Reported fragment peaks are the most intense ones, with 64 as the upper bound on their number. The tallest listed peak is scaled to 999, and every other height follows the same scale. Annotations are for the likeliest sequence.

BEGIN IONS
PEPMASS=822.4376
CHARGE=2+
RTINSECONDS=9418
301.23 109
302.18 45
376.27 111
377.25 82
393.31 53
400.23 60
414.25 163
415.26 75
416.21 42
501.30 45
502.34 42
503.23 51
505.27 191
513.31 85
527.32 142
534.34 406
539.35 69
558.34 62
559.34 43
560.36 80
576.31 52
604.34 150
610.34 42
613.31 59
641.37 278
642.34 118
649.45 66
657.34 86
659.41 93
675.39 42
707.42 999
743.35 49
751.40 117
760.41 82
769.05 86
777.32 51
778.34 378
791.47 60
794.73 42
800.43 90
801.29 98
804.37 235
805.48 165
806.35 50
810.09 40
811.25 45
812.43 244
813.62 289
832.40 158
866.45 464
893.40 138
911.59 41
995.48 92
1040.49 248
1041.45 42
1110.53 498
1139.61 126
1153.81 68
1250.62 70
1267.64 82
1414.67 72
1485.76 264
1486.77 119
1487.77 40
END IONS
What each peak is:
376.27,y1
534.34,y3
649.45,y4
778.34,y5
893.40,y6
1040.49,y7
1139.61,y8
1267.64,y9
377.25,b1
505.27,b2
604.34,b3
751.40,b4
866.45,b5
995.48,b6
1110.53,b7
760.41,y5-18
576.31,a3
813.62,p-18^2
1041.45,y7 13C
Likeliest peptide: [TMT6plex]-FQVFDEDTGK[TMT6plex]
Confidence in the match: secure
Mods: a TMT 6/10/11-plex tag on the N-terminus and a TMT 6/10/11-plex tag on K10
Chemical formula: C69[13C]8H116N14[15N]2O23
Mass error: -0.1 ppm
Bond coverage: 8 of 9

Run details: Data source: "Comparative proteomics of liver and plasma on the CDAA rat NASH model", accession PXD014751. This one is from Rattus norvegicus. Experimental condition: strain: Han Wistar (RjHan:WI); time: 12 weeks on diet; diet: CDAA and CSAA animals mixed in one TMT plex. Proteins were digested with trypsin. Data were collected with CID fragmentation on Orbitrap Fusion Lumos. MS2 resolution: low (0.5 m/z tolerance).